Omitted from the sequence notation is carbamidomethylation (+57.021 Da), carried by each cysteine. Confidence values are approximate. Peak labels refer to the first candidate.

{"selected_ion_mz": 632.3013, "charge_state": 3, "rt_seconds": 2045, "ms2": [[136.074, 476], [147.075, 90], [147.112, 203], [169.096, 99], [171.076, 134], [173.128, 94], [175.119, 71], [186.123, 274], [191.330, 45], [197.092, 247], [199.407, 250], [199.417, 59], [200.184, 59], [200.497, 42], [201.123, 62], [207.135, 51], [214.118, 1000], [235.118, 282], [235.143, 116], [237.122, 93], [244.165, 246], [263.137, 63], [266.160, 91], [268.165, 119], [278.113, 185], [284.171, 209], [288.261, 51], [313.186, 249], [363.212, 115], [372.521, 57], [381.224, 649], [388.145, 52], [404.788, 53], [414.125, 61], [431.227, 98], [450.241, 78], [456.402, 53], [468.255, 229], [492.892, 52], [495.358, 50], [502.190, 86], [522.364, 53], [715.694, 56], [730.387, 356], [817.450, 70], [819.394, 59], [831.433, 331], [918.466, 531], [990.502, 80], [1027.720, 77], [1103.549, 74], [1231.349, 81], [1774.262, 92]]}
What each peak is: immonium Y 136.074; y1 147.112; internal-TV-CO 173.128; a2 186.123; b2-NH3 197.092; internal-TV 201.123; b2 214.118; internal-PH 235.118; internal-VY-CO 235.143; internal-VY 263.137; y2-H2O 266.160; internal-YN 278.113; y2 284.171; b3 313.186; y3-H2O 363.212; y3 381.224; internal-SDNA 388.145; y4-H2O 450.241; y4 468.255; y6 730.387; y7 831.433; y8 918.466; y10 1103.549
First choice: VNVYNSDNASTVYSPHK, near certain
Elemental formula: C82H123N23O29
Error: -1.9 ppm
Matched intensity: 71%
Backbone bonds with an ion: 10 of 16
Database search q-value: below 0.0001
Observed mass: 1893.882 Da

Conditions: The sample under study is from Schistosoma mansoni. Recorded for this sample: material: esophageal fragment of adult worm; time: adult, 45 days after mouse infection. The enzyme used for digestion was trypsin. Tandem mass spectra were obtained on Q Exactive HF.